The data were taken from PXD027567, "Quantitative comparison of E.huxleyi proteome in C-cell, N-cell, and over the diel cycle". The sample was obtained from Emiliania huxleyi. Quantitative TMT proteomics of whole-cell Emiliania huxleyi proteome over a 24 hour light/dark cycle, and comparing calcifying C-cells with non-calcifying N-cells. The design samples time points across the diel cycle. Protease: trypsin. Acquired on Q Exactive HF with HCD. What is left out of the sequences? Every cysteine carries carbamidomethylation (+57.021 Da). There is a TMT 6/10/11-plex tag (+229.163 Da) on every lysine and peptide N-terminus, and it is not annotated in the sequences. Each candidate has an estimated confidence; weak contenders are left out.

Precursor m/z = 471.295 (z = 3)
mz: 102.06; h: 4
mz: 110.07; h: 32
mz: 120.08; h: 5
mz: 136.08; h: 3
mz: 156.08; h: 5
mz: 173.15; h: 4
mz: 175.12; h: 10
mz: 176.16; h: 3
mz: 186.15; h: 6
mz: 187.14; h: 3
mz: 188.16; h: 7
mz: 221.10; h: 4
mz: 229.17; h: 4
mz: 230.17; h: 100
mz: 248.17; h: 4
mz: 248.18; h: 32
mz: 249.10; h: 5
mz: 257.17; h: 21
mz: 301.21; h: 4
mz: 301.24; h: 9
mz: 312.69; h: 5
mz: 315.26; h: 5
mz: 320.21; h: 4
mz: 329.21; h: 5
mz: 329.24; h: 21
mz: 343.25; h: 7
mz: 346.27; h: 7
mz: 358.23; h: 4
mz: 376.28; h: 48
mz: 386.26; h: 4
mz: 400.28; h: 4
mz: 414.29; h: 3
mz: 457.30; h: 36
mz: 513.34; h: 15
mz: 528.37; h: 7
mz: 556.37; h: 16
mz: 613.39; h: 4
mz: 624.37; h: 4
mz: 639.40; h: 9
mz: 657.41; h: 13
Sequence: VQVTLEHK 0.99
Modified residues: only the fixed ones | Calculated mass: 1410.8600 Da | Share of listed intensity explained: 70% | Bond coverage: 6 of 7 | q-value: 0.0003 | From protein: Large ribosomal subunit protein bL33c (rpl33, Q4G3E0) | Location: 8-15 | Order taken from the database: L5-E6
Assigned peaks: 102.06 immonium E; 110.07 immonium H; 230.17 cleaved tag; 257.17 y2^2; 301.24 a1; 312.69 y3-18^2; 329.24 b1; 376.28 y1; 457.30 b2; 513.34 y2; 528.37 a3; 556.37 b3; 624.37 y3-18; 639.40 b4-18; 657.41 b4